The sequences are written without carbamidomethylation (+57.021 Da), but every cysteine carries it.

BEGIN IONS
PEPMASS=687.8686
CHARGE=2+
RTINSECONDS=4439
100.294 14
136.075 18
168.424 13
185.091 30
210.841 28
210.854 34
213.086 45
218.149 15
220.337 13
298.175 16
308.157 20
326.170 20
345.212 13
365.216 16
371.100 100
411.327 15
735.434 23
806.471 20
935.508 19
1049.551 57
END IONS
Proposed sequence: DPINEAVASIFAK (99%)
Modifications: none | Error: +2.6 ppm | Matched intensity: 53% | Cleavages seen: 7 of 12 | Precursor neutral mass: 1373.723 Da
Fragment ions: 185.09 (a2) | 213.09 (b2) | 218.15 (y2) | 298.18 (a3) | 308.16 (b3-H2O) | 326.17 (b3) | 365.22 (y3) | 735.43 (y7) | 806.47 (y8) | 935.51 (y9) | 1049.55 (y10)

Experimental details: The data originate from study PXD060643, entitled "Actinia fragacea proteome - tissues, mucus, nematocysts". Derived from Actinia fragacea. Proteins were subjected to digestion with trypsin. Data acquired on Q Exactive HF.